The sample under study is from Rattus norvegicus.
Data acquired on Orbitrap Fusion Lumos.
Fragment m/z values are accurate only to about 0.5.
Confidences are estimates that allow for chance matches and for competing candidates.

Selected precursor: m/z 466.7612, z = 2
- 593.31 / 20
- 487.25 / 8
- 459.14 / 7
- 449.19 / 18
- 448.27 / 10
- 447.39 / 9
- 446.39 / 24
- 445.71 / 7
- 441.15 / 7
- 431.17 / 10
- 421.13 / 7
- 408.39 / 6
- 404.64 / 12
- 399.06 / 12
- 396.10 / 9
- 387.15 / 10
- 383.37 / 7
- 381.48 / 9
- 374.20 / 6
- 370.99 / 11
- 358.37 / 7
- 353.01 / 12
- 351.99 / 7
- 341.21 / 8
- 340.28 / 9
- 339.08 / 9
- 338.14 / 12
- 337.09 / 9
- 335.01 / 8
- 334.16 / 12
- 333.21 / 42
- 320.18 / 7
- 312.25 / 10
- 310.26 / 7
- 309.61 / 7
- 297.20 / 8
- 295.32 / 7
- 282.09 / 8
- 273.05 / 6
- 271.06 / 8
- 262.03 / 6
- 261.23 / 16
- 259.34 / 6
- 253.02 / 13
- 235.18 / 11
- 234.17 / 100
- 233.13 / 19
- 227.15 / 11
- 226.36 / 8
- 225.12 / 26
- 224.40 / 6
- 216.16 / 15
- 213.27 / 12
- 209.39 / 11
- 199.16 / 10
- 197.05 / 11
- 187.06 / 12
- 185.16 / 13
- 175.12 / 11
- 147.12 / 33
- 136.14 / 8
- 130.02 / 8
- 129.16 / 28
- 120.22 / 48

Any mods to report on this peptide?
Modified: yes (dehydration on the N-terminus).

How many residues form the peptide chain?
Number of residues: 8.

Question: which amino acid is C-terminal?
K, lysine.

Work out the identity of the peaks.
120.22: imm. F
129.16: y1-18
147.12: y1
199.16: a2
216.16: y2-18
227.15: b2
234.17: y2
297.20: y5^2+
312.25: a3
333.21: y3
340.28: b3
446.39: y4
447.39: y4 M+1
487.25: b4
593.31: y5

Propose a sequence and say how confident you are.
1. [-18.0106]-EDLFIVSK [0.99]